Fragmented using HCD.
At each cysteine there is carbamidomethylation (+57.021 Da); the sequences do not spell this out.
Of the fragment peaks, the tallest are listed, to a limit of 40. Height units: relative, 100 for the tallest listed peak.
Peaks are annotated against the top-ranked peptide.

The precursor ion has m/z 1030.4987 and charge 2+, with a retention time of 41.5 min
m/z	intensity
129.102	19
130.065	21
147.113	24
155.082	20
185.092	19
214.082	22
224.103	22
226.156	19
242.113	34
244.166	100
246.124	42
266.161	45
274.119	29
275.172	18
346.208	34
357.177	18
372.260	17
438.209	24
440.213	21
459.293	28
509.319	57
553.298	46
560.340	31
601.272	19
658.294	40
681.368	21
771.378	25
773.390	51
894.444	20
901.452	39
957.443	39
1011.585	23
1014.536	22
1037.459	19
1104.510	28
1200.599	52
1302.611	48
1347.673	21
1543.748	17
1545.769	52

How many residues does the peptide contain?
It has 19 residues.

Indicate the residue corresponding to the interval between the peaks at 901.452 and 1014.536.
The separation is 113.084, consistent with leucine or isoleucine (L/I) at residue mass 113.084.

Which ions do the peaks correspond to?
147.113	y1 +K
244.166	y2 +P
372.260	y3 +K
509.319	y4 +H
681.368	y6 +GD
901.452	y8 +GY
1014.536	y9 +L
1200.599	y11 +GE
1347.673	y12 +F
1545.769	y14 +PT
773.390	y14²⁺
274.119	b2 +SW
957.443	b18²⁺
129.102	y1-H2O
226.156	y2-H2O
246.124	a2
155.082	GP internal
185.092	PS internal
224.103	GPS-H2O internal
242.113	GPS internal
266.161	HK internal
357.177	GELG internal
438.209	GDHK internal

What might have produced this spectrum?
SWGPSPTFGELGYGDHKPK - very strong, 99%

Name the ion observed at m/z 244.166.
The peak at m/z 244.166 belongs to y2, i.e. the last 2 residues (PK), charge 1+.

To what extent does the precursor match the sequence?
Expected m/z 1030.4972; deviation +1.4 ppm.

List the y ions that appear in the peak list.
y1, y2, y3, y4, y6, y8, y9, y11, y12 and y14.

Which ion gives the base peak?
Peak m/z 244.166 -> y2: the last 2 residues (PK), charge 1+.